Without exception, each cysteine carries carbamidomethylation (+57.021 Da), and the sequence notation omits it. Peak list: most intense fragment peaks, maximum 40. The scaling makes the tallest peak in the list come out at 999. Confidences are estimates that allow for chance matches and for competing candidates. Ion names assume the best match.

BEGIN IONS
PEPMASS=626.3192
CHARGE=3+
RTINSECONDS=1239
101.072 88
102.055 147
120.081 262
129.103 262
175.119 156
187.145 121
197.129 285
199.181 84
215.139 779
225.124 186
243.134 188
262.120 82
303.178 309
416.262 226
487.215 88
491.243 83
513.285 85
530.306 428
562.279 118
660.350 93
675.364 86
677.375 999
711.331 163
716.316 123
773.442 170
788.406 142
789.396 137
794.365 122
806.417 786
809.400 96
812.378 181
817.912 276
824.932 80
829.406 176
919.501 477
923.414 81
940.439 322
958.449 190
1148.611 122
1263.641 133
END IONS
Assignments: y1 +R = 175.119; y3 +GA = 303.178; y4 +L = 416.262; y5 +N = 530.306; y6 +F = 677.375; y7 +E = 806.417; y8 +L = 919.501; y10 +TQ = 1148.611; y11 +D = 1263.641; y14++ +GEK = 789.396; y15++ +G = 817.912; b2 +EL = 243.134; b9 = 958.449; y5-NH3 = 513.285; y6-NH3 = 660.350; y7-H2O = 788.406; y15-NH3++ = 809.400; b2-H2O = 225.124; b7-H2O = 711.331; b8-H2O = 812.378; b9-H2O = 940.439; a1 = 102.055; a2 = 215.139; FN internal = 262.120; imm. Q = 101.072; imm. F = 120.081
Best hit: ELGGEKDTQLEFNLGAR, 0.99
Elemental formula: C80H129N23O29
Calculated monoisotopic mass: 1875.9327 Da
Mass error: +1.7 ppm
Protein: Outer membrane protein beta-barrel domain-containing protein (VC_A0734, Q9KLK9)
Location: 105-121
Residues the ladder does not order: E1-L2, G4-K6, T8-Q9, G15-A16

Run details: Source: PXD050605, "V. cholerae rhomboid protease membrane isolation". This sample is of Vibrio cholerae O1 biovar El Tor str. N16961 origin. Proteins were cut into peptides with trypsin. MS used: Orbitrap Fusion Lumos.